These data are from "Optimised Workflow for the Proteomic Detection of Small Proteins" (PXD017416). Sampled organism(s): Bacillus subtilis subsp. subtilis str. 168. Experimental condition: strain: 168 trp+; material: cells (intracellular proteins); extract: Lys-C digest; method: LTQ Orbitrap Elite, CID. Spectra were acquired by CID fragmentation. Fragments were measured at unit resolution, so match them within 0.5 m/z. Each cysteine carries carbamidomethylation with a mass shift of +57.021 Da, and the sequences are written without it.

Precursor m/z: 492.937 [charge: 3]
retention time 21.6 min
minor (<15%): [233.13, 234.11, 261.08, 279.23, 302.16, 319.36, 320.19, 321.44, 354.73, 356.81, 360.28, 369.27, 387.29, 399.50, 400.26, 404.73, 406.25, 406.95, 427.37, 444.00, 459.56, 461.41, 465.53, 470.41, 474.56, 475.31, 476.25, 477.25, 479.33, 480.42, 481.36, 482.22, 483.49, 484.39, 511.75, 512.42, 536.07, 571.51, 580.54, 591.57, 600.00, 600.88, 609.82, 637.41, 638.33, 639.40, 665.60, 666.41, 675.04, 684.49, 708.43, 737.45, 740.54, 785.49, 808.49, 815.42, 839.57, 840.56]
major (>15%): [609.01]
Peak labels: 360.28: y(3) +GRK, 475.31: y(4) +D, 638.33: y(5) +Y, 580.54: y(10)²⁺, 609.01: y(11)²⁺ +G, 406.25: y(11)³⁺, 665.60: y(12)²⁺ +I, 261.08: b(2) +FI, 740.54: b(7), 839.57: b(8) +V, 600.00: y(11)-H2O²⁺, 233.13: a(2), 476.25: y(4) iso1, 639.40: y(5) iso1, 840.56: b(8) iso1
Best hit: FIGHTIAVYDGRK
Match probability: 99%
Modifications: none; Formula: C68H105N19O18; Calculated monoisotopic mass: 1475.7885 Da; Explained intensity: 65%; Cleavages seen: 7 of 12; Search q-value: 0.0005; Protein: Small ribosomal subunit protein uS19 (rpsS, P21476); Order not shown by the fragments: H4-A7, G11-K13